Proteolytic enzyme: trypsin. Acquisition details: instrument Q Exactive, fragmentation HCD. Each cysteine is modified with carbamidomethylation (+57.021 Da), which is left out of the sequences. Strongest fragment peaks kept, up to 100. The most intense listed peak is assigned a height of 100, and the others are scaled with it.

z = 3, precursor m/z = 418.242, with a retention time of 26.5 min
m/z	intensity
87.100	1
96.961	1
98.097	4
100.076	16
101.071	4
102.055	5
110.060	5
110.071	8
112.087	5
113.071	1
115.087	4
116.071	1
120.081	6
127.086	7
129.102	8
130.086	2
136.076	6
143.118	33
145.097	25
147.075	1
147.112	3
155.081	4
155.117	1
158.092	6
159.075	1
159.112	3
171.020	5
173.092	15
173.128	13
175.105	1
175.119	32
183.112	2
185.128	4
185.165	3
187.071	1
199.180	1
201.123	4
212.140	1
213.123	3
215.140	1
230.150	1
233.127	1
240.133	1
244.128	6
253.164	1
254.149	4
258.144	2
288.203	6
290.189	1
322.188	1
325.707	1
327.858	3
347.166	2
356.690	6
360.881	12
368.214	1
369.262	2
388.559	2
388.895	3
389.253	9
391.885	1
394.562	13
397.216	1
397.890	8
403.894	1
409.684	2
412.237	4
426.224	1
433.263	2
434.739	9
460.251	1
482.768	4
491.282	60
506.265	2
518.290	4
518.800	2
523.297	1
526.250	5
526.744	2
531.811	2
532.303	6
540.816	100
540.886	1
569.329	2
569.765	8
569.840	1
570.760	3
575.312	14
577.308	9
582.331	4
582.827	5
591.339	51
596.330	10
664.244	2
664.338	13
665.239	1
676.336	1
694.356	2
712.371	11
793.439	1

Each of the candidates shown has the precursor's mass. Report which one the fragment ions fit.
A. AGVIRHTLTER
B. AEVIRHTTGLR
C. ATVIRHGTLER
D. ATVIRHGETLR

The peptide is ATVIRHGETLR (D). A count of matched b and y ions gives 4 for A, 3 for B, 11 for C and 13 for D.

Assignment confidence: 0.99
Fragment matches: {"175.119": "y1", "288.203": "y2", "389.253": "y3", "518.290": "y4", "575.312": "y5", "712.371": "y6", "356.690": "y6²⁺", "434.739": "y7²⁺", "491.282": "y8²⁺", "327.858": "y8³⁺", "540.816": "y9²⁺", "360.881": "y9³⁺", "591.339": "y10²⁺", "394.562": "y10³⁺", "173.092": "b2", "368.214": "b7²⁺", "158.092": "y1-NH3", "694.356": "y6-H2O", "426.224": "y7-NH3²⁺", "482.768": "y8-NH3²⁺", "531.811": "y9-H2O²⁺", "532.303": "y9-NH3²⁺", "582.331": "y10-H2O²⁺", "582.827": "y10-NH3²⁺", "155.081": "b2-H2O", "254.149": "b3-H2O", "145.097": "a2", "412.237": "precursor-H2O³⁺", "159.075": "internal-GE-CO", "173.128": "internal-TV-CO", "183.112": "internal-TV-H2O", "187.071": "internal-GE", "201.123": "internal-TV", "215.140": "internal-TL", "369.262": "internal-VIR", "102.055": "imm(E)", "110.071": "imm(H)", "112.087": "imm(R-NH3)"}